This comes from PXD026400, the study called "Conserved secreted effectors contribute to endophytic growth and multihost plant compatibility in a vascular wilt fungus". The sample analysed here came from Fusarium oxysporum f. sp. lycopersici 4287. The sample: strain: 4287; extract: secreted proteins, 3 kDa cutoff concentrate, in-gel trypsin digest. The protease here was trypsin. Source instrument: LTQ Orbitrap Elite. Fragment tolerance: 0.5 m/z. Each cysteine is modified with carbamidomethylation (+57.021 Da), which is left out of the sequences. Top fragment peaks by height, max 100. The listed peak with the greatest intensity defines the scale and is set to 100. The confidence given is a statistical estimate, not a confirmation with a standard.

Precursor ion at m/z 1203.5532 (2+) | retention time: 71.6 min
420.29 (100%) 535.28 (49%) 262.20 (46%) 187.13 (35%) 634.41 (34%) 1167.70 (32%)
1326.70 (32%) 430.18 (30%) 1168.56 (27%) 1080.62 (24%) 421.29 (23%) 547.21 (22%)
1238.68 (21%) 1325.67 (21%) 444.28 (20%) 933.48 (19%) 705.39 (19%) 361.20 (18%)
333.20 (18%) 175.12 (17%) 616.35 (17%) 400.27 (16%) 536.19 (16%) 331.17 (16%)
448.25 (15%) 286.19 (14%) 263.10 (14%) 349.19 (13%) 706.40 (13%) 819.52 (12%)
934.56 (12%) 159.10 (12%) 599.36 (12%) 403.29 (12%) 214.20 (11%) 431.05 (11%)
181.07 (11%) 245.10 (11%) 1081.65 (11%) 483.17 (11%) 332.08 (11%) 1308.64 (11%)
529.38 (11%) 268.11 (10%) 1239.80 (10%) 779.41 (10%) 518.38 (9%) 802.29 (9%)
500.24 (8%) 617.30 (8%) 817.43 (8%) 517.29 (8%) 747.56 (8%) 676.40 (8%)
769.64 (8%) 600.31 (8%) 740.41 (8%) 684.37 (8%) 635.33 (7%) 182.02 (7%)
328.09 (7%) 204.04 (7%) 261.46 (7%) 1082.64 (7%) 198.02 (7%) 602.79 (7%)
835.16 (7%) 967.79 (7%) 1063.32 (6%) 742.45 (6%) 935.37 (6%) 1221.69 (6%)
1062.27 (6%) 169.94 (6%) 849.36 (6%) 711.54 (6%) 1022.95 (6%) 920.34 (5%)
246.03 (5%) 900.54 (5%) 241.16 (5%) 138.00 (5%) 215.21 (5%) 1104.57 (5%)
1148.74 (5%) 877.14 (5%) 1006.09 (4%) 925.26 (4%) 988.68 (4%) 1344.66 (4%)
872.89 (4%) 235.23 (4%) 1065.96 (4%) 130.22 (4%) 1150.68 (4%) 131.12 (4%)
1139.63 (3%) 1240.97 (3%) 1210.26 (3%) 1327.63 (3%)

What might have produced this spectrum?
* SVVNM(+15.99)SLGGGYSASFNNAVDSASR, firm, 99%

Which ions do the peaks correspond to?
{"a2": 159.10, "y1": 175.12, "b2": 187.13, "y2-NH3": 245.10, "y2": 262.20, "b3": 286.19, "y3": 333.20, "b4": 400.27, "y4-NH3": 403.29, "y4": 420.29, "y4 M+1": 421.29, "y5-H2O": 517.29, "b5-H2O": 529.38, "y5": 535.28, "y5 M+1": 536.19, "b5": 547.21, "b6-H2O or y6-H2O": 616.35, "y6": 634.41, "y6 M+1": 635.33, "y7": 705.39, "b7": 747.56, "y8": 819.52, "b10-H2O": 900.54, "y9": 933.48, "y9 M+1": 934.56, "y10": 1080.62, "y11": 1167.70, "y12": 1238.68, "y12 M+1": 1239.80, "b14-H2O or y13-NH3": 1308.64, "y13": 1325.67, "b14": 1326.70, "b14 M+1": 1327.63}

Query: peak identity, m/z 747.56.
Identity of m/z 747.56: b7 - the first 7 residues (SVVNMSL), charge 1+.

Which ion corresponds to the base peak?
You are looking at y4 at m/z 420.29, which corresponds to the last 4 residues (SASR), charge 1+.

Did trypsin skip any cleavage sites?
No.